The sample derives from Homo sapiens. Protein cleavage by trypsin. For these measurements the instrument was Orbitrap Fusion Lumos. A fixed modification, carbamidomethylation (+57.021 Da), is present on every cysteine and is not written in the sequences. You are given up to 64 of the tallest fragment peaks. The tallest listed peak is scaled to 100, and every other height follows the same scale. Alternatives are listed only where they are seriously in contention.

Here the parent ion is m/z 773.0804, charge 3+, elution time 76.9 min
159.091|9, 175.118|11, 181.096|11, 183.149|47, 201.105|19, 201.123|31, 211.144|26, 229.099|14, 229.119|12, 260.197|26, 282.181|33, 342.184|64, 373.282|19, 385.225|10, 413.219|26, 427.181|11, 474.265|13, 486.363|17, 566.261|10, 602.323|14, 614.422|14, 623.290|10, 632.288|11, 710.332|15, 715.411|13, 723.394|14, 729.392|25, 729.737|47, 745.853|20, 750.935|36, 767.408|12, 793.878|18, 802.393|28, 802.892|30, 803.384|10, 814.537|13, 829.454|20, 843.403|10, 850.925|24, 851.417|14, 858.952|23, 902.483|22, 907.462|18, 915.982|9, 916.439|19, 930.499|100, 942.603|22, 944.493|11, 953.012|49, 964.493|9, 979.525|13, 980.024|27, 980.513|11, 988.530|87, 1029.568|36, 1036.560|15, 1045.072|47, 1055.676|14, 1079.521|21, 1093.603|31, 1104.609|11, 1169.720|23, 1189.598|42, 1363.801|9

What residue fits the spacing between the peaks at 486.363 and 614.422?
A gap of 128.059 fits glutamine (Q), residue mass 128.059.

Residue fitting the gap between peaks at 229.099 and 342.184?
Here the gap is 113.085, a match for leucine or isoleucine (L/I) with its residue mass of 113.084.

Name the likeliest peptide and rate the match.
* MPLATSTDHGHNLQTVQLLIK [0.99]

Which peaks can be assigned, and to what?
[(183.149, "internal PL-CO"), (201.105, "a2"), (201.123, "internal TV"), (211.144, "internal PL"), (229.099, "b2"), (260.197, "y2"), (282.181, "internal PLA"), (342.184, "b3"), (373.282, "y3"), (385.225, "a4"), (413.219, "b4"), (486.363, "y4"), (614.422, "y5"), (750.935, "y13²⁺"), (767.408, "p-NH3³⁺"), (793.878, "b15-H2O²⁺"), (814.537, "y7"), (843.403, "b16-H2O²⁺"), (902.483, "y16²⁺"), (916.439, "b17²⁺"), (942.603, "y8"), (944.493, "y17-NH3²⁺"), (953.012, "y17²⁺"), (979.525, "y18-H2O²⁺"), (980.024, "y18-NH3²⁺"), (988.530, "y18²⁺"), (1036.560, "y19-NH3²⁺"), (1045.072, "y19²⁺"), (1055.676, "y9"), (1093.603, "y20²⁺"), (1169.720, "y10"), (1363.801, "y12")]
Probably co-isolated: DLECVTNLQEVAR, charge 2, m/z 773.88; its peaks: y1 175.118, b2 229.119, y4 474.265, y5 602.323, y6 715.411, y7 829.454, y8 930.499, y9 1029.568, y10 1189.598